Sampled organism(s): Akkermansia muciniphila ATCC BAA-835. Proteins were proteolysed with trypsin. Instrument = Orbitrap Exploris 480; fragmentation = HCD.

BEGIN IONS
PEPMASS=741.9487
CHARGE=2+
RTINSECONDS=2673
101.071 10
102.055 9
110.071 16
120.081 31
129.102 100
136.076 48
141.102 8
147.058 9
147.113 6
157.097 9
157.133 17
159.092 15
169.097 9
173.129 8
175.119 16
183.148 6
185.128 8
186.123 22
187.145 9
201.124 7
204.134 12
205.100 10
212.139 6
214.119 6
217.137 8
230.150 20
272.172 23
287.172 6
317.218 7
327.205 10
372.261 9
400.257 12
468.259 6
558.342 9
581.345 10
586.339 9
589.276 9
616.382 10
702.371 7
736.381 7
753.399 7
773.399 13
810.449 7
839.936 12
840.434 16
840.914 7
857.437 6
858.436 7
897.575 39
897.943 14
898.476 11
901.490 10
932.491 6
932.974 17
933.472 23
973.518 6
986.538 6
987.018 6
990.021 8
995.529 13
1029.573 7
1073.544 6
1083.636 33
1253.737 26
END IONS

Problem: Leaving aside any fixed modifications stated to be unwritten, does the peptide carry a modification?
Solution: Modifications to report: none.

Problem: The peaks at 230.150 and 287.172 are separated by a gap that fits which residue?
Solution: Delta = 57.022; match: glycine (G) (residue mass 57.021).

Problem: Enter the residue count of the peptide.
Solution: 13 amino acid residues.

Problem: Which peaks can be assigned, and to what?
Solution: 147.11 is y1, 204.13 is y2, 317.22 is y3, 616.38 is y5, 1083.64 is y9, 1253.74 is y11, 230.15 is b2, 287.17 is b3, 400.26 is b4, 586.34 is b5, 129.10 is y1-H2O, 186.12 is y2-H2O, 212.14 is b2-H2O, 372.26 is a4, 558.34 is a5, 159.09 is W immonium

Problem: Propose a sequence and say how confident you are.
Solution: TKGIWPAIWLLGK
Confidence: 99%
Lower-ranked matches: none in contention

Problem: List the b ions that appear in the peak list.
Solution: b2, b3, b4 and b5.

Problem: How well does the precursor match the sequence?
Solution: Calculated m/z: 741.9452; error: +4.7 ppm.